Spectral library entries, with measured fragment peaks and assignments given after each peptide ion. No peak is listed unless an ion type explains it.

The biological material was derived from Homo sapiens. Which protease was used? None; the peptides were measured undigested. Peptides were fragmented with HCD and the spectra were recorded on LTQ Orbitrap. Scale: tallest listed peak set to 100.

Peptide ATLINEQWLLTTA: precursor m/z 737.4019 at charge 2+
145.097	15	a2
155.081	21	b2-H2O
159.091	52	W immonium
173.091	38	b2
191.102	100	y2
268.164	92	b3-H2O
274.140	18	y3-H2O
286.174	16	b3
292.149	26	y3
357.175	12	internal INE
372.150	30	internal NEQ
485.232	20	internal INEQ
558.229	13	internal NEQW
704.404	12	y6
770.397	13	b7
939.453	28	b8-NH3
956.482	31	b8
Assignment confidence: very high